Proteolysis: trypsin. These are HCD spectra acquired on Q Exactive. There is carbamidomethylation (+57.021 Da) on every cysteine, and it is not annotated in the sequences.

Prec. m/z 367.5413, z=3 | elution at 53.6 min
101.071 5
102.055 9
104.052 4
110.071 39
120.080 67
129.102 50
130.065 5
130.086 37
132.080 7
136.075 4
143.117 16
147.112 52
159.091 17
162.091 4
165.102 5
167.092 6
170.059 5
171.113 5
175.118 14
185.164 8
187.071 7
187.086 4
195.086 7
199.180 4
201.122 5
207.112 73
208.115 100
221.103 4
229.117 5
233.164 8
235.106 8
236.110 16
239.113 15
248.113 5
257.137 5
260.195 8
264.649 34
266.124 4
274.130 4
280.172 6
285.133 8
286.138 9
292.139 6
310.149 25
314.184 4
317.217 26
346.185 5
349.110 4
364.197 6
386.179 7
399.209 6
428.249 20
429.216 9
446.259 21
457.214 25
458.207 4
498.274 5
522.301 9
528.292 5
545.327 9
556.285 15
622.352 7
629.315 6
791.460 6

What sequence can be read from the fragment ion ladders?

Precursor neutral mass is 1099.602 Da (m/z 367.5413, charge state 3+).

Series: y; read from: C-terminus; start: water plus a proton (19.018):
y1 147.112: +128.094 = K
y2 260.195: +113.083 = L/I
y3 317.217: +57.022 = G
y4 446.259: +129.042 = E
y5 545.327: +99.068 = V
y7 791.460: +246.133 = a gap that could be F + V
The last y ion falls 309.15 short of MH+, which corresponds to a gap of unknown composition

The b series is read from the N-terminus and starts from a proton (1.007):
b? 310.149: +309.142 = a gap of unknown composition
b? 457.214: +147.065 = F
b? 556.285: +99.071 = V

The steps fix [309.142 Da]FVVEGLK, where a mass stands for residues that they leave open. L = Leu or Ile.

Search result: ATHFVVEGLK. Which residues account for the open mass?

309.142: ATH, 309.144 by calculation
Calculated mass 1099.603 Da; observed 1099.602 Da.

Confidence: 0.99
Assigned peaks: 120.080: imm F, 147.112: y1+, 129.102: y1-H2O+, 110.071: imm H, 130.086: y1-NH3+, 317.217: y3+, 310.149: b3+, 457.214: b4+, 446.259: y4+, 428.249: y4-H2O+, 556.285: b5+, 286.138: internal-VEG, 545.327: y5+, 102.055: imm E, 260.195: y2+, 386.179: internal-THF, 292.139: b3-H2O+, 791.460: y7+, 528.292: a5+, 314.184: y6-NH3++